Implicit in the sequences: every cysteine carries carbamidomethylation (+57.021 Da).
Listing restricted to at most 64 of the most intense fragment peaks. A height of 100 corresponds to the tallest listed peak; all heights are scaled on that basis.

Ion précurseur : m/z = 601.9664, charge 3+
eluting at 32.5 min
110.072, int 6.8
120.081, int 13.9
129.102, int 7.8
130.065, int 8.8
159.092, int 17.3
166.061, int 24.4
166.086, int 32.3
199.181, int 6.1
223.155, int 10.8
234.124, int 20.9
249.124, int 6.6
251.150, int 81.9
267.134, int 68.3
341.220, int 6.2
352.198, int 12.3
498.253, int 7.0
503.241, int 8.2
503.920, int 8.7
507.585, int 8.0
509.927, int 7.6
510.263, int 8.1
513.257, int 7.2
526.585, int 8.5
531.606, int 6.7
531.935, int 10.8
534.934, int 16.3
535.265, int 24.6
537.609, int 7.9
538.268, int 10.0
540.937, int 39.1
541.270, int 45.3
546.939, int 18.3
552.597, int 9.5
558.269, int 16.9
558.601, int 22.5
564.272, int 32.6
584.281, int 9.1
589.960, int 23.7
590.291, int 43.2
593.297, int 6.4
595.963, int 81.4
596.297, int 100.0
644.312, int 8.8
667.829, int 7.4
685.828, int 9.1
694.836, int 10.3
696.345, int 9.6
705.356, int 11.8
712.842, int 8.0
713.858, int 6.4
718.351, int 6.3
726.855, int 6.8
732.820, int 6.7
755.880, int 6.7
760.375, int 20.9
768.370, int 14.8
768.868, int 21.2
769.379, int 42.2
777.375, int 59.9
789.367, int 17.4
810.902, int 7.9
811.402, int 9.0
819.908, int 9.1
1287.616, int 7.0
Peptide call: IHTGEKPNKSMWQTF 90%
Chemical formula: C81H122N22O23S | Theoretical neutral mass: 1802.8774 Da | Matched intensity: 57% | Backbone bonds with an ion: 6 of 14 | Measured neutral mass: 1802.877 Da
Peak labels:
y_1	166.086
y_2	267.134
y_12++	726.855
y_13++	777.375
y_14+++	564.272
b_2	251.150
b_3	352.198
b_12++	705.356
b_13++	769.379
b_14++	819.908
y_2-H2O	249.124
y_13-H2O++	768.370
y_13-NH3++	768.868
b_12-H2O++	696.345
b_13-H2O++	760.375
b_14-H2O++	810.902
b_14-NH3++	811.402
a_2	223.155
parent-H2O+++	595.963
parent-NH3+++	596.297
int(PNKSM)	558.269
Imm-H	110.072
Imm-F	120.081
Imm-W	159.092

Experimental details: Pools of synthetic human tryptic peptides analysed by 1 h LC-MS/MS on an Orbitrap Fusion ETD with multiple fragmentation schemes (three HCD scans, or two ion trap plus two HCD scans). Sample details: run type: standard. Fragmentation type: HCD. Sample: chemically synthesised peptides.